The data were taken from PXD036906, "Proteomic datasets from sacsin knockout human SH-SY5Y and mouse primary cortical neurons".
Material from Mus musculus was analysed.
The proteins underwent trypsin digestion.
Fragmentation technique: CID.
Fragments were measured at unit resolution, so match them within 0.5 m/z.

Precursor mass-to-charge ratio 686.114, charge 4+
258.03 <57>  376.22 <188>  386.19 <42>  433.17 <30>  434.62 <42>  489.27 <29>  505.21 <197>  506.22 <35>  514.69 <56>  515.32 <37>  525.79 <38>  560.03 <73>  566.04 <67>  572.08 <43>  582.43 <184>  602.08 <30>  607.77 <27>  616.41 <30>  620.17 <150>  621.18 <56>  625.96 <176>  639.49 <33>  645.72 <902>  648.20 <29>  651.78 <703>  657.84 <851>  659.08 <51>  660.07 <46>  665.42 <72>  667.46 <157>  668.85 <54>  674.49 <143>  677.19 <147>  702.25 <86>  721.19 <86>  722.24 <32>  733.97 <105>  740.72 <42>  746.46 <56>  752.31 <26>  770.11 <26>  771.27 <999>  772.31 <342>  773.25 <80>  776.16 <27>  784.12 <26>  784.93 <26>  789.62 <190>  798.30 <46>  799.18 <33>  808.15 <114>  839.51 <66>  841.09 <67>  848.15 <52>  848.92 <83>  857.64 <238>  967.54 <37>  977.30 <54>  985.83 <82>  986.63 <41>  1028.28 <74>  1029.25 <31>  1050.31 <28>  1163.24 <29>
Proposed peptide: [TMT6plex]-LSVEIPC[Carbamidomethyl]PPPVSEADLSTDEK[TMT6plex]
Confidence: probable, 90%
Modified residues: a TMT 6/10/11-plex tag on the N-terminus, carbamidomethylation on C7 and a TMT 6/10/11-plex tag on K21
Formula: C114[13C]8H199N25[15N]2O41S
Theoretical neutral mass: 2740.4247 Da
Intensity explained: 43%
From protein: Microtubule-associated protein 2 (Map2, P20357)
Protein's organism: Mus musculus
Observed mass: 2740.427 Da
Order taken from the database: L1-I5, P6-C7, P8-L16
Ion assignments:
258.03 <57> [?]  376.22 <188> [y1]  386.19 <42> [?]  433.17 <30> [?]  434.62 <42> [?]  489.27 <29> [?]  505.21 <197> [y2]  506.22 <35> [y2 M+1]  514.69 <56> [?]  515.32 <37> [?]  525.79 <38> [?]  560.03 <73> [?]  566.04 <67> [?]  572.08 <43> [?]  582.43 <184> [?]  602.08 <30> [?]  607.77 <27> [?]  616.41 <30> [?]  620.17 <150> [y3]  621.18 <56> [y3 M+1]  625.96 <176> [?]  639.49 <33> [?]  645.72 <902> [?]  648.20 <29> [?]  651.78 <703> [b10-H2O 2+ or b10-NH3 2+]  657.84 <851> [?]  659.08 <51> [?]  660.07 <46> [?]  665.42 <72> [?]  667.46 <157> [?]  668.85 <54> [?]  674.49 <143> [?]  677.19 <147> [?]  702.25 <86> [?]  721.19 <86> [y4]  722.24 <32> [y4 M+1]  733.97 <105> [?]  740.72 <42> [?]  746.46 <56> [?]  752.31 <26> [?]  770.11 <26> [?]  771.27 <999> [b5]  772.31 <342> [b5 M+1]  773.25 <80> [?]  776.16 <27> [?]  784.12 <26> [?]  784.93 <26> [?]  789.62 <190> [?]  798.30 <46> [?]  799.18 <33> [?]  808.15 <114> [y5]  839.51 <66> [?]  841.09 <67> [?]  848.15 <52> [?]  848.92 <83> [y14-NH3 2+ or y14-H2O 2+]  857.64 <238> [y14 2+]  967.54 <37> [b16 2+]  977.30 <54> [?]  985.83 <82> [y16 2+]  986.63 <41> [?]  1028.28 <74> [b7]  1029.25 <31> [b7 M+1]  1050.31 <28> [?]  1163.24 <29> [?]